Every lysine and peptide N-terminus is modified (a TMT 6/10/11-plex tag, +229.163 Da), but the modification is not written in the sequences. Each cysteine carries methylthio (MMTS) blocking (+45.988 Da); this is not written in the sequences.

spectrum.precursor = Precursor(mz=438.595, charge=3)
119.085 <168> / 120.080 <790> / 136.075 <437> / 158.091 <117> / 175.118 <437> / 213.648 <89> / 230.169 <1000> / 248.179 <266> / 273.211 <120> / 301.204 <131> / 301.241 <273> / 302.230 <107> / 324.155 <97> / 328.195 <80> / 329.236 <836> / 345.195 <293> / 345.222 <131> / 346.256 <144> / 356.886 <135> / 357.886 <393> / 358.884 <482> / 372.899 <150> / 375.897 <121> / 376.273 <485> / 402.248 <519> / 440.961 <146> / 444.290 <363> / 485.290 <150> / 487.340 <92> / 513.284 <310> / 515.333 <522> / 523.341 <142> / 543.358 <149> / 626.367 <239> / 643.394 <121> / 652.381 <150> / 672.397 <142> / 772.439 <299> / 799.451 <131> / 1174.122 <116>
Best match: VPPEFLVQR
Match confidence: secure, 99%
Mods: only the fixed ones | Monoisotopic mass: 1312.7706 Da | Matched intensity: 46% | Backbone bonds with an ion: 6 of 8 | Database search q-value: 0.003 | Measured neutral mass: 1312.763 Da | Order not shown by the fragments: V7-Q8
Peaks accounted for: y1 +R (175.118), y3 +VQ (402.248), y4 +L (515.333), b1 +V (329.236), b3 +PP (523.341), b4 +E (652.381), b5 +F (799.451), y1-NH3 (158.091), a1 (301.241), internal PPE (324.155), imm F (120.080), tag ion (230.169)

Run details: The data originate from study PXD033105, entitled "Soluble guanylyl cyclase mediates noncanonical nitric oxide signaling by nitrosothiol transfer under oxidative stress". Species in the dataset: Mus musculus and Rattus norvegicus. Digested with trypsin. Acquired on Q Exactive HF.